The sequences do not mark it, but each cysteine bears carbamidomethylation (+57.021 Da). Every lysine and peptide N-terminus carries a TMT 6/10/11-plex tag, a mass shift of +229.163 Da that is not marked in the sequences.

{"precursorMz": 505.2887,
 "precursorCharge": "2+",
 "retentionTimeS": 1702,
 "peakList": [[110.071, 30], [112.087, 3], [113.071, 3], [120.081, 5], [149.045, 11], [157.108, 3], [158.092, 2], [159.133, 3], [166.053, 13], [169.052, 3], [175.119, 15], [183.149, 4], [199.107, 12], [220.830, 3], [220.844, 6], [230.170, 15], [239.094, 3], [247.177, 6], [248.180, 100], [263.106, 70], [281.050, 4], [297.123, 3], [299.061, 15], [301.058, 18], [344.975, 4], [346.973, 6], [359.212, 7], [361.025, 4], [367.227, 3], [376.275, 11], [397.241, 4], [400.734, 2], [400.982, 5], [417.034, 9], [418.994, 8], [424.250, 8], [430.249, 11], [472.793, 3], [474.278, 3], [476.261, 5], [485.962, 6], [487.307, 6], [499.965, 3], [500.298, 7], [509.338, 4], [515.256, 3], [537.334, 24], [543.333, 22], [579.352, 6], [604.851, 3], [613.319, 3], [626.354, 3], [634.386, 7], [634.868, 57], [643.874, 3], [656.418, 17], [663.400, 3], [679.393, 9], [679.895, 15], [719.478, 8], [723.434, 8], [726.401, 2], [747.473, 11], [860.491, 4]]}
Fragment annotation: y1 (166.053), y2 (263.106), b1 (367.227), b2 (424.250), b3 (537.334), b4 (634.386), b5 (747.473), y2-CH4SO (199.107), y6-CH4SO (579.352), a3 (509.338), a5 (719.478), immonium H (110.071), intact tag (230.170)
Matches:
* HGIPIPM(ox) (99%)
PTMs: oxidation on M7 | Monoisotopic mass: 1008.5629 Da | Precursor error: -0.1 ppm | Cleavages seen: 6 of 6 | Protein: Argininosuccinate synthase (argG, A0A6P1ZFM9) | Precursor neutral mass: 1008.563 Da | Order taken from the database: none

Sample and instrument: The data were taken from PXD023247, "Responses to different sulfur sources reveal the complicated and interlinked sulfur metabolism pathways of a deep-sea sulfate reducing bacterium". The sample comes from Oceanidesulfovibrio marinus. Experimental condition: run type: fraction series; strain: CS1; material: cells. Proteolysis was carried out with trypsin. MS instrument: Q Exactive Plus | fragmentation: HCD.